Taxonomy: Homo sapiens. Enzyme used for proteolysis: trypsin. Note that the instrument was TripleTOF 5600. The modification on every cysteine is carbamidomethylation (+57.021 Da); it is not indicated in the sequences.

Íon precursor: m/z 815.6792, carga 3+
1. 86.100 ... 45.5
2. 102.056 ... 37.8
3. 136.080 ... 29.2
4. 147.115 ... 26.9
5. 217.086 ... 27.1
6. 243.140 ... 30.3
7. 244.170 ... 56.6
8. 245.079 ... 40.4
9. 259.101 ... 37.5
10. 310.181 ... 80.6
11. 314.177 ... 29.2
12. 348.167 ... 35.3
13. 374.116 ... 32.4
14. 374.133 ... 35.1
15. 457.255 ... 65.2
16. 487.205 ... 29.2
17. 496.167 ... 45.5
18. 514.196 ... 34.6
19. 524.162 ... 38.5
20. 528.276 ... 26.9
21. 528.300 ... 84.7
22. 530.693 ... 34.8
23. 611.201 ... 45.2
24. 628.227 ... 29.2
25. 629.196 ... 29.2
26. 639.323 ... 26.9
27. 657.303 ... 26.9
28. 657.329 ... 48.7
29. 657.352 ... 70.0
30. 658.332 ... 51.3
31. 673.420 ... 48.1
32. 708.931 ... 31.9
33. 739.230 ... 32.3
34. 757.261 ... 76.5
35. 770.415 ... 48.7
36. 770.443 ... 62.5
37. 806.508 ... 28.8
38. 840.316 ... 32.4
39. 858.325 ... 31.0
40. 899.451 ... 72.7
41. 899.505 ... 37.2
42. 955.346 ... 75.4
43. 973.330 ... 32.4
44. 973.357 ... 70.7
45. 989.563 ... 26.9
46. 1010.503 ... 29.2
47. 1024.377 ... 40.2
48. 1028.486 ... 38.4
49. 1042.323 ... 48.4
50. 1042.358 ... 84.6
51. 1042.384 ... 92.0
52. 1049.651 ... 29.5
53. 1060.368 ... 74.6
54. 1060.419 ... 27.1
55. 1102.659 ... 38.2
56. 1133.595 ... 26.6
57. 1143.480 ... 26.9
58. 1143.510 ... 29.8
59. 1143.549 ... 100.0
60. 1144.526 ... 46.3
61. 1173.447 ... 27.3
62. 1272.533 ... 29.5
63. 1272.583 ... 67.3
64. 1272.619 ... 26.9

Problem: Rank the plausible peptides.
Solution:
- ECDHSQTDSLEDEEIEAFYK, probability 0.99

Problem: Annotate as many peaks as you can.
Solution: {"y1": 147.115, "y2": 310.181, "y4": 528.276, "y5": 657.329, "y6": 770.415, "y7": 899.451, "y8": 1028.486, "y9": 1143.510, "y10": 1272.583, "b5": 629.196, "b6": 757.261, "b8": 973.330, "b9": 1060.368, "b9++": 530.693, "b10": 1173.447, "y5-H2O": 639.323, "y8-H2O": 1010.503, "b4-H2O": 524.162, "b9-H2O": 1042.358, "a1": 102.056, "internal-LEDE": 487.205}

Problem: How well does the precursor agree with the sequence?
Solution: That is an error of +8.0 ppm, since the calculated m/z is 815.6727.

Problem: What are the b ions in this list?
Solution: b5, b6, b8, b9 and b10.